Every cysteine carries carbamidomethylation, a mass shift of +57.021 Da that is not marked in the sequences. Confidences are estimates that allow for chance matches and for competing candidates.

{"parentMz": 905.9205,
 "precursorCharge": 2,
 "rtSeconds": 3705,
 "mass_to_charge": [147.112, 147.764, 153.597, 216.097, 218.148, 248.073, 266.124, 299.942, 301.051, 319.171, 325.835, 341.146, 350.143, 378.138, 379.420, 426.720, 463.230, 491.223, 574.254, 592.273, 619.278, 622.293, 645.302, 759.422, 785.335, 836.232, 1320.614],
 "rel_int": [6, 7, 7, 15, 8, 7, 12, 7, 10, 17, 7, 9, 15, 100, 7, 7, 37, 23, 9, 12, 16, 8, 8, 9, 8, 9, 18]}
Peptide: [-17.0265]-QEHITAEEMYHQLAK (0.90)
Error: -5.0 ppm
Matched intensity: 65%
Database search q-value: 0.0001
Observed mass: 1809.826 Da
Annotation: 147.112 -> y(1), 218.148 -> y(2), 759.422 -> y(6), 1320.614 -> y(11), 378.138 -> b(3), 491.223 -> b(4), 592.273 -> b(5), 574.254 -> b(5)-H2O, 645.302 -> b(6)-H2O, 350.143 -> a(3), 463.230 -> a(4), 266.124 -> int(HQ)

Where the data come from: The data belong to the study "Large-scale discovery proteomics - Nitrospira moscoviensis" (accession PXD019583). Organism: Nitrospira moscoviensis. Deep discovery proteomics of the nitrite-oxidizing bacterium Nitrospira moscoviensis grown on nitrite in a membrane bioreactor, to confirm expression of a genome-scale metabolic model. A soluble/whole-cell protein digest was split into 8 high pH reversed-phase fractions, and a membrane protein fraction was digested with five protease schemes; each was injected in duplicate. The enzyme used for digestion was trypsin. Mass spectrometer used: Q Exactive.